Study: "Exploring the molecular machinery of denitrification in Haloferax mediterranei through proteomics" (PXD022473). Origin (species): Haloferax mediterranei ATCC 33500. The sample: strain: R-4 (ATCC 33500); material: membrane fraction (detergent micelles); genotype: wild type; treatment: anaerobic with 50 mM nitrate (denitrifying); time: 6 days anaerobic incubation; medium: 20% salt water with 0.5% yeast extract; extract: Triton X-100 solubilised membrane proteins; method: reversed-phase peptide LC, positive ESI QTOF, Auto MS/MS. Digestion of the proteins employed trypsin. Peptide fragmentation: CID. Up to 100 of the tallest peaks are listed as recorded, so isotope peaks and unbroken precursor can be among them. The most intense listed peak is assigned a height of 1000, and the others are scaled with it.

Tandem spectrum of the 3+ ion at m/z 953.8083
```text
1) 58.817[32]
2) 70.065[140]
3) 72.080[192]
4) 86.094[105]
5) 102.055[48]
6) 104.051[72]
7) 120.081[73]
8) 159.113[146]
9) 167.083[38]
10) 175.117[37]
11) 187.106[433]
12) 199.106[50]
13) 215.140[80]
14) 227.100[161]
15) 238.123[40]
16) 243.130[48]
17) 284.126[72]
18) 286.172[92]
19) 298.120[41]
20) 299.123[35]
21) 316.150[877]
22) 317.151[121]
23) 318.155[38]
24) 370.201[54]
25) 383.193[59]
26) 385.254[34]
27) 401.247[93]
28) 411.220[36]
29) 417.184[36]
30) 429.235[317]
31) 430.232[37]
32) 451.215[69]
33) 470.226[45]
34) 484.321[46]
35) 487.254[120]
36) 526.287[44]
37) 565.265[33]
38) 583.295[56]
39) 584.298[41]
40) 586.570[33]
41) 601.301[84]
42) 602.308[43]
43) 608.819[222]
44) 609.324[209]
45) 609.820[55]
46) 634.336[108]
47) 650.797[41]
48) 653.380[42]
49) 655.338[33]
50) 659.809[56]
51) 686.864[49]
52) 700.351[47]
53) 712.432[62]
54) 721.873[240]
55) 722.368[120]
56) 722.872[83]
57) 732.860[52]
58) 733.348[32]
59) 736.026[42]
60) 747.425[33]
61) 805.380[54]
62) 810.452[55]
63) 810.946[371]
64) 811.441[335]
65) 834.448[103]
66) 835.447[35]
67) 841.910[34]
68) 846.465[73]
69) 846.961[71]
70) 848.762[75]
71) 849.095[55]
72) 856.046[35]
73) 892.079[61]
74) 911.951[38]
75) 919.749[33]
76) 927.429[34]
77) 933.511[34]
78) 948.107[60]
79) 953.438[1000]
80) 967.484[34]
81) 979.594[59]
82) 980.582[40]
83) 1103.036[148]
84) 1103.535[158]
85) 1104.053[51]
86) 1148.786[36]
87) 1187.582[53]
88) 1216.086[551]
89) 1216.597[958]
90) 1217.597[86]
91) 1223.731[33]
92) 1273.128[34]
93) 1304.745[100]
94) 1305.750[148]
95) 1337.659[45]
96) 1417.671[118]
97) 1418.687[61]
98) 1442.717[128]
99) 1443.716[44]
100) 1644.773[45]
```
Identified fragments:
175.117  y1 +R
487.254  y4 +PSQ
634.336  y5 +F
747.425  y6 +I
834.448  y7 +S
933.511  y8 +V
608.819  y11 2+ +PGE
1442.717  y13 +PE
721.873  y13 2+
1103.036  y21 2+
1216.086  y23 2+ +PE
848.762  y24 3+ +L
187.106  b2 +SV
316.150  b3 +E
429.235  b4 +L
526.287  b5 +P
655.338  b6 +E
1417.671  b14
470.226  y4-NH3
411.220  b4-H2O
159.113  a2
199.106  int. PE-CO
227.100  int. PE
284.126  int. EPG
383.193  int. PGEV
70.065  immonium P
72.080  immonium V
86.094  immonium L/I
102.055  immonium E
120.081  immonium F
317.151  b3 13C
318.155  b3 13C2
609.324  y11 2+ 13C
722.368  y13 2+ 13C
722.872  y13 2+ 13C2
835.447  y7 13C
849.095  y24 3+ 13C
1103.535  y21 2+ 13C
1216.597  y23 2+ 13C
1443.716  y13 13C
Match: SVELPEPSAEGISVPEPGEVSIFPSQR with a sodium ion in place of a proton (+21.982 Da); the site is not settled
Certainty: fairly high
Alternative assignments: nothing close
Protein: Cytochrome B (norB, I3R6L7)
Species: Haloferax mediterranei
Observed mass: 2858.403 Da